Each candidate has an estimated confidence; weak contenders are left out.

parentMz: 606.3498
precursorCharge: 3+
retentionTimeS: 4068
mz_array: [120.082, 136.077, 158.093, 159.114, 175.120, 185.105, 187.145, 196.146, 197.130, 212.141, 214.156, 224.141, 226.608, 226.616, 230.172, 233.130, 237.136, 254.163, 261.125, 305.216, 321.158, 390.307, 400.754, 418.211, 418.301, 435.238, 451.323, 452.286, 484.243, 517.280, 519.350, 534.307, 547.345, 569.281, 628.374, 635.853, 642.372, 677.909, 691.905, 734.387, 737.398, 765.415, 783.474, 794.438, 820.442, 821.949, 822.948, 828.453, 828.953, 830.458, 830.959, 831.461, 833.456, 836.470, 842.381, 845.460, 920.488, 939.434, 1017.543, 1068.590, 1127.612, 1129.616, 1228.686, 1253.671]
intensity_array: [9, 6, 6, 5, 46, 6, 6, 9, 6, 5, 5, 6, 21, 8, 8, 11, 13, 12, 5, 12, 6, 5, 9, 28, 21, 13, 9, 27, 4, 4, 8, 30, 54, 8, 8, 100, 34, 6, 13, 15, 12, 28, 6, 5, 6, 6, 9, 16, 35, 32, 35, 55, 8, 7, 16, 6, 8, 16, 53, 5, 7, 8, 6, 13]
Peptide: [TMTpro]-LEPRPSVAEVPYR (confident)
PTMs: a TMTpro tag on the N-terminus
Calculated monoisotopic mass: 1816.0168 Da
Share of listed intensity explained: 53%
Bonds covered: 9 of 12
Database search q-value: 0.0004
Ion assignments: [(136.077, "immonium Y"), (158.093, "y1-NH3"), (175.120, "y1"), (197.130, "int. VP"), (233.130, "int. PY-CO"), (254.163, "int. PR"), (261.125, "int. PY"), (305.216, "whole tag"), (321.158, "y2-NH3"), (390.307, "a1"), (400.754, "b4(2+)"), (418.211, "y3-NH3"), (418.301, "b1"), (435.238, "y3"), (484.243, "int. PSVAE"), (517.280, "y4-NH3"), (519.350, "a2"), (534.307, "y4"), (547.345, "b2"), (635.853, "y11(2+)"), (642.372, "b9(2+)"), (691.905, "b10(2+)"), (734.387, "y6"), (783.474, "b4-NH3"), (833.456, "y7"), (920.488, "y8"), (1017.543, "y9"), (1253.671, "y11-NH3")]

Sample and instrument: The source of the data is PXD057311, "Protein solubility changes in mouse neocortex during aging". Organism: Mus musculus. Conditions of this sample: run type: fraction series; material: neocortex; fraction: basic pH fraction 64. Protease: trypsin. Instrument = Orbitrap Exploris 480; fragmentation = HCD.